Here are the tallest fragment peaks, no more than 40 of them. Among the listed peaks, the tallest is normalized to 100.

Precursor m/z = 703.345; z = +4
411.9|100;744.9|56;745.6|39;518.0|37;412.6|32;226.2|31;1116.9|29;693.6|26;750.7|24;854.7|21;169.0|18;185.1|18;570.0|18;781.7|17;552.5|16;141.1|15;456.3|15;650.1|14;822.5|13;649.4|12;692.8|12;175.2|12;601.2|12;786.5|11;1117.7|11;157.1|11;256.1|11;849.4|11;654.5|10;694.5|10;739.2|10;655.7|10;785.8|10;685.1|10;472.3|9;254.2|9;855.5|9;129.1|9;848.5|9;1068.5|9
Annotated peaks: 175.2 = y1 +R | 456.3 = y4 +PPS | 822.5 = y7 +PIR | 411.9 = y7 2+ | 518.0 = y9 2+ +PD | 169.0 = b2 +AP | 256.1 = b3 +S | 157.1 = y1-H2O | 552.5 = y10-H3PO4 2+ | 692.8 = y13-H3PO4 2+ | 750.7 = y14-H3PO4 2+ | 854.7 = y16-H3PO4 2+ | 141.1 = a2 | 601.2 = y11-H3PO4 2+ or y10 2+ | 744.9 = y22-H3PO4 3+ or y21 3+ | 1116.9 = y22-H3PO4 2+ or y21 2+
Leading candidate: APSPQPGLGSIHADSPPS(+79.97)PDPIRPPSR
Chance of being right: 98%
Mods: phosphorylation on S18
Species: Mus musculus
Neutral mass: 2809.351 Da
Residues whose order the peaks leave open: A1-P2, P4-S18, P19-D20, P21-R23, P24-S26

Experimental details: Species of origin: Mus musculus. Measurements were performed with Orbitrap Fusion Lumos as the instrument. Low-resolution MS/MS; allow 0.5 m/z on fragment masses.